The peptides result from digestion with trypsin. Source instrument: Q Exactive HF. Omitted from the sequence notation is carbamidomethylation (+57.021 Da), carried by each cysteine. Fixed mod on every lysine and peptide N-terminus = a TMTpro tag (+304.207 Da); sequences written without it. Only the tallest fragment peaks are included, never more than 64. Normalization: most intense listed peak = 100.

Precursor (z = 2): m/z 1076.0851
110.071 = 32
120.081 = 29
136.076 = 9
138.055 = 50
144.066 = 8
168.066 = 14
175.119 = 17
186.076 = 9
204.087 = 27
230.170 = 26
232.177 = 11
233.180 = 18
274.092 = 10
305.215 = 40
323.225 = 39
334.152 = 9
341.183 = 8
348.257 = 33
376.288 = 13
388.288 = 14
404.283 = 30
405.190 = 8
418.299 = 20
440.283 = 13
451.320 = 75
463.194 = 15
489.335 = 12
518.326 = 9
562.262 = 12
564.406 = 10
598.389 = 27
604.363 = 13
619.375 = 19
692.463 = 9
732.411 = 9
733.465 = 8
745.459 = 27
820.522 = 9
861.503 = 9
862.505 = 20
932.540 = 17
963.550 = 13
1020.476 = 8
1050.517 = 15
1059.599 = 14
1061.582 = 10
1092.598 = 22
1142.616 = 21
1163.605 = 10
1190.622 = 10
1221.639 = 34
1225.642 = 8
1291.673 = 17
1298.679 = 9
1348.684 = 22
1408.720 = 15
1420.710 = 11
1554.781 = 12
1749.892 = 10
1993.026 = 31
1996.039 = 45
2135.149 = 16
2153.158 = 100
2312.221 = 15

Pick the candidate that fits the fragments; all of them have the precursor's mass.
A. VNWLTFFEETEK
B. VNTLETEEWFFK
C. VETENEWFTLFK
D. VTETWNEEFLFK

B
How many b and y ions match? 3 for A, 7 for B, 3 for C and 3 for D.

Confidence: confident, 99%
Assignments: [(120.081, "immonium F"), (305.215, "cleaved tag"), (376.288, "a1"), (404.283, "b1"), (451.320, "y1"), (518.326, "b2"), (598.389, "y2"), (619.375, "b3"), (745.459, "y3"), (861.503, "b5")]